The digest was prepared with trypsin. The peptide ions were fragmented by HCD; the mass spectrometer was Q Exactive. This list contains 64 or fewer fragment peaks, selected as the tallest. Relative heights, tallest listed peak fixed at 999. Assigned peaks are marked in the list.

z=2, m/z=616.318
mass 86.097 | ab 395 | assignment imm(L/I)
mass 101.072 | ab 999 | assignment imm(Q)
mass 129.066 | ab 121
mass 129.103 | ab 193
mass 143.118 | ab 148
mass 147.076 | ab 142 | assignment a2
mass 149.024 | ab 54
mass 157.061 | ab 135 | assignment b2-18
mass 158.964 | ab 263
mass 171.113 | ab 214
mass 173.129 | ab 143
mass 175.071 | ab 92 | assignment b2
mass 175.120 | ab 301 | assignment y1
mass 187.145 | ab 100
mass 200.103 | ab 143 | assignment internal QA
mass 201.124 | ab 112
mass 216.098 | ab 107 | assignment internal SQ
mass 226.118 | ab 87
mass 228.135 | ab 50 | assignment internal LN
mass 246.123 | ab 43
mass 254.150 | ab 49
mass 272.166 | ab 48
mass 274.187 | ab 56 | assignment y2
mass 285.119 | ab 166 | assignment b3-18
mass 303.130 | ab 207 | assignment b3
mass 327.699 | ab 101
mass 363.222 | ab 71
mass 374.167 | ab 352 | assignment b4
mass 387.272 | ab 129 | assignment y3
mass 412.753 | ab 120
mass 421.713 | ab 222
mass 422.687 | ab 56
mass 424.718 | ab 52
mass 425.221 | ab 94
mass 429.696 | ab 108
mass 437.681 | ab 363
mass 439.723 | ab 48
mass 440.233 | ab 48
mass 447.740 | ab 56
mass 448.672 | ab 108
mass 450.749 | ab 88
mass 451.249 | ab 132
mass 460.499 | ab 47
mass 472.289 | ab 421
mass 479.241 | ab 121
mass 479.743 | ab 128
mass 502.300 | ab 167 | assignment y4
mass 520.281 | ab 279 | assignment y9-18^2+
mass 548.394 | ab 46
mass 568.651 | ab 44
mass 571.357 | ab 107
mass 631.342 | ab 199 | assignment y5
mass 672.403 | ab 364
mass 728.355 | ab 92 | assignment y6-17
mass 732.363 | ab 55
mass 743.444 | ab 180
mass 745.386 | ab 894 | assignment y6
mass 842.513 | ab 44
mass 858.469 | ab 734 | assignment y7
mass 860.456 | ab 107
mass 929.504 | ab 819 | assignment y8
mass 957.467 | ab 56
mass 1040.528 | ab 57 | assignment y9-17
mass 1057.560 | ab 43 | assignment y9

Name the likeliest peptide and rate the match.
SSQALNEDIVR
Conf.: confident

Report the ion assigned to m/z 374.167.
The peak at m/z 374.167 is b4: the first 4 residues (SSQA), charge 1+.

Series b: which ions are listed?
b2, b3 and b4.

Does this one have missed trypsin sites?
Missed sites: 0.